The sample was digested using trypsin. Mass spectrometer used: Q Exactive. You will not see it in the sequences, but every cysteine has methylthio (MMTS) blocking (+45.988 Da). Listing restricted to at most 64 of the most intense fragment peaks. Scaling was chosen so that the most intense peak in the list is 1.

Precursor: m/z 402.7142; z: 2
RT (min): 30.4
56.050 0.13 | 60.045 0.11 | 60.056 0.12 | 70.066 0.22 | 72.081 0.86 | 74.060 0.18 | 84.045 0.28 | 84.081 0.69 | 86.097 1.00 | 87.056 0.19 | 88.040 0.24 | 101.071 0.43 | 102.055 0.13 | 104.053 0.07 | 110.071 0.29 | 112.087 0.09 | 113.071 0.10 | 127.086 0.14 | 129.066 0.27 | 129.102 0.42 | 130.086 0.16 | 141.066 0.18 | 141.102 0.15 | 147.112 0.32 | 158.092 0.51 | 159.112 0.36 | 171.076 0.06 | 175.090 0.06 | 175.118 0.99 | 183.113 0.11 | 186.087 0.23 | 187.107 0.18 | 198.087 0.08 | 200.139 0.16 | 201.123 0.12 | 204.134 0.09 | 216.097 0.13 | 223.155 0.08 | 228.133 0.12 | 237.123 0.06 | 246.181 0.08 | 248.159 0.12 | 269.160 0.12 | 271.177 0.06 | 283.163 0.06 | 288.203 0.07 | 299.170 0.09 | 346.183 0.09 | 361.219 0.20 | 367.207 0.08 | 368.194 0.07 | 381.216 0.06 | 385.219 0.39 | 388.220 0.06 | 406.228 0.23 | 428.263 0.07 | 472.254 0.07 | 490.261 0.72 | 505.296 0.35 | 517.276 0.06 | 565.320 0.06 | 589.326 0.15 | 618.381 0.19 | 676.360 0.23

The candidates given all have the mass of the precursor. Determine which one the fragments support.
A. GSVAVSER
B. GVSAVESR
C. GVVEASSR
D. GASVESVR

D
Matched b and y ions stand at 2 for A, 2 for B, 1 for C and 7 for D.

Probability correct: 99%
Explained peaks: 60.045 (Imm-S); 72.081 (Imm-V); 84.045 (Imm-E-H2O); 101.071 (a2); 102.055 (Imm-E); 112.087 (Imm-R-NH3); 129.066 (b2); 158.092 (y1-NH3); 175.118 (y1); 198.087 (b3-H2O); 216.097 (b3); 237.123 (y4-NH3 2+); 361.219 (y3); 472.254 (y4-H2O); 490.261 (y4); 589.326 (y5); 676.360 (y6)
Apparently also in the isolation window: NAIVGTTK/2 at m/z 402.23, with 147.112 (y1); 186.087 (b2); 248.159 (y2); 299.170 (b3); 406.228 (y4); 505.296 (y5); 618.381 (y6)